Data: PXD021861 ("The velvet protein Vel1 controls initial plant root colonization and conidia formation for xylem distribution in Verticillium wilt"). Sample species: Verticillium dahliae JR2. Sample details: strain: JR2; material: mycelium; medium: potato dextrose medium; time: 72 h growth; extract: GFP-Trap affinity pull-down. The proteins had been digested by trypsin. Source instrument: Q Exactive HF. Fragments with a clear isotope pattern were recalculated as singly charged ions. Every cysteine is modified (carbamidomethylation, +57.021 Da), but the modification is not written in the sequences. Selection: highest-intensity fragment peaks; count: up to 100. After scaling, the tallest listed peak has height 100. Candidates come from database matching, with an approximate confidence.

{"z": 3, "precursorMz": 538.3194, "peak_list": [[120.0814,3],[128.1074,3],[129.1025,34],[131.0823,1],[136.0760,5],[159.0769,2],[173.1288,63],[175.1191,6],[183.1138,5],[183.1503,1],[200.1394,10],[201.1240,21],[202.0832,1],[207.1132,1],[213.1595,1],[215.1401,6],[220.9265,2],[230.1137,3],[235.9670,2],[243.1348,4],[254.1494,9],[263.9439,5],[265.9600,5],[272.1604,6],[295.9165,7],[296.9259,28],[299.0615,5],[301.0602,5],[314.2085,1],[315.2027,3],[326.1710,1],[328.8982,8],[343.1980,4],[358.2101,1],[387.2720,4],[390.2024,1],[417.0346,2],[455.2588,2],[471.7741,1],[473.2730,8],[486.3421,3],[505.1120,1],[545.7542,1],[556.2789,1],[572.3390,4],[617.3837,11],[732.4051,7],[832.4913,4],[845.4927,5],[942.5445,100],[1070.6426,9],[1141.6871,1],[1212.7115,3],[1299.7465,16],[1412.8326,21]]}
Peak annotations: 942.54: y8 | 173.13: a2 | 1412.83: y13 | 201.12: b2 | 1299.75: y12 | 617.38: y5 | 200.14: AK internal | 254.15: LSA-H2O internal | 1070.64: y9 | 732.41: y6 | 272.16: LSA internal | 175.12: y1 | 183.11: b2-H2O | 845.49: y7 | 387.27: y3 | 343.20: LSAA internal | 486.34: y4 | 230.11: SAA internal | 1212.71: y11 | 159.08: SA internal | 213.16: VL internal | 1141.69: y10 | 314.21: b3 | 358.21: SAAK internal | 471.77: y8²⁺ | 326.17: PID internal | 556.28: PIDMV internal | 131.08: SA-CO internal
Top hit: TVLSAAKPIDMVIVR
Match confidence: confident, 99%
Residues whose order the peaks leave open: T1-V2, I13-V14